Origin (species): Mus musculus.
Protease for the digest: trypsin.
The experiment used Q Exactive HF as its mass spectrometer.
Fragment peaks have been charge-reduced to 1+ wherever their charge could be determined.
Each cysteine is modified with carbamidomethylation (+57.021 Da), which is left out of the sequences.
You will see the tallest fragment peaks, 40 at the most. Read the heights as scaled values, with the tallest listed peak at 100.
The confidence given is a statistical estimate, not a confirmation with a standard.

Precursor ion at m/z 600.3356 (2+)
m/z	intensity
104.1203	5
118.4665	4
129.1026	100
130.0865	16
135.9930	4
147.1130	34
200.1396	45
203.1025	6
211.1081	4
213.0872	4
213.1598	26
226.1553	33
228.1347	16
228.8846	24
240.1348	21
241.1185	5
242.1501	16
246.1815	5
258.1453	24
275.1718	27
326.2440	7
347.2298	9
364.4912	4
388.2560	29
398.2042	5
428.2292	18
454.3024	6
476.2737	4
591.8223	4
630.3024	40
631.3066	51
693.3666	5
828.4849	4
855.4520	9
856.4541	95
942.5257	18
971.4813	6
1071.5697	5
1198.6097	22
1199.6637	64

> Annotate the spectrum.
129.1026 is y1-H2O; 1199.6637 is parent; 147.1130 is y1; 258.1453 is b2; 240.1348 is b2-H2O; 942.5257 is y9; 130.0865 is y1-NH3; 347.2298 is y3; 241.1185 is b2-NH3; 1071.5697 is y10; 246.1815 is y2; 591.8223 is parent-NH3^2+; 828.4849 is y8; 476.2737 is y4

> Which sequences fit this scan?
#1 KENGPVVETVK: 99%

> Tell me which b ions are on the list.
b2.

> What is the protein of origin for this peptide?
Polyribonucleotide nucleotidyltransferase 1, mitochondrial (Pnpt1, Q8K1R3), residues 601 to 611.

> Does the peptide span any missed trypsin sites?
The enzyme failed to cut after K1, giving a count of 1.

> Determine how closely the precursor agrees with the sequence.
The calculated m/z equals 600.3352; accordingly, the error equals +0.7 ppm.